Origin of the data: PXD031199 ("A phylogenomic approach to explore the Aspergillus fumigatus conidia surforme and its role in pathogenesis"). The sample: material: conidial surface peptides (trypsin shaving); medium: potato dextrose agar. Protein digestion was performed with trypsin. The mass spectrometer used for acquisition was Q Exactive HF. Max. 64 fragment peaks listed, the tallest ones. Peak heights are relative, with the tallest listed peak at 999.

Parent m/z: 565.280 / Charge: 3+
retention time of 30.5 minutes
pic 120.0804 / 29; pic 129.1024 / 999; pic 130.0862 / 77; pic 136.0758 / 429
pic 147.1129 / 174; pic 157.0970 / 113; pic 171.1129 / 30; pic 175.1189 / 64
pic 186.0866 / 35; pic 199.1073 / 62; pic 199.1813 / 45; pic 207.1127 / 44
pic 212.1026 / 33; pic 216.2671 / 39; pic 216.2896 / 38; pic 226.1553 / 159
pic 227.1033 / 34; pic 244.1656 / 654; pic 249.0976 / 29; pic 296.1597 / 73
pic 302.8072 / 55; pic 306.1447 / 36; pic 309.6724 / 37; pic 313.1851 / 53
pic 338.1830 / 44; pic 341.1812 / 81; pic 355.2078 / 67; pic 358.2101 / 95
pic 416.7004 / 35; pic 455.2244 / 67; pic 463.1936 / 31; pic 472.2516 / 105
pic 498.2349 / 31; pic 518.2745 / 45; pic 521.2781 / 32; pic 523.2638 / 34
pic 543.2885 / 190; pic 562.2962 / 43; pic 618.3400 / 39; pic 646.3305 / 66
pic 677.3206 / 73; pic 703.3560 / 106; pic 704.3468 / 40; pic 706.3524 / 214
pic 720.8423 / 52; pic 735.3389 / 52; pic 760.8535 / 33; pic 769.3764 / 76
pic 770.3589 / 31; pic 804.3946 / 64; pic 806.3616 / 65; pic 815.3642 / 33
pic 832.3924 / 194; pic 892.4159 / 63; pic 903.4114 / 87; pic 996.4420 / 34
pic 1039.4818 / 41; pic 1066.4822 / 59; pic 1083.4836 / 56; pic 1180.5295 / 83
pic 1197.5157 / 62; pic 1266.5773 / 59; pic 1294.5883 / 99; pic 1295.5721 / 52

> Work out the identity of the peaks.
147.1129 [y1+ +K], 244.1656 [y2+ +P], 358.2101 [y3+ +N], 472.2516 [y4+ +N], 543.2885 [y5+ +A], 706.3524 [y6+ +Y], 892.4159 [y8+ +GE], 720.8423 [y12++], 769.3764 [y13++ +P], 157.0970 [b2+ +GV], 130.0862 [y1-NH3+], 341.1812 [y3-NH3+], 455.2244 [y4-NH3+], 760.8535 [y13-NH3++], 129.1024 [a2+], 226.1553 [a3+], 171.1129 [internal PT-CO], 186.0866 [internal QG], 199.1073 [internal PT], 212.1026 [internal NP], 355.2078 [internal PTR], 463.1936 [internal YANN], 518.2745 [internal PTRY], 646.3305 [internal PTRYQ], 703.3560 [internal PTRYQG], 136.0758 [Y immonium]

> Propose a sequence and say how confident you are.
{"GVPTRYQGEYANNPK": 0.99}

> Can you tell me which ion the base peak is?
The annotation at m/z 129.1024 is a2+, which stands for the first 2 residues (GV), charge 1+, minus CO.

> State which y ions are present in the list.
y1, y2, y3, y4, y5, y6, y8, y12 and y13.

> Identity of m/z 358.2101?
Ion: y3+. m/z: 358.2101. Corresponds to the last 3 residues (NPK), charge 1+.

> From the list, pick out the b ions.
b2.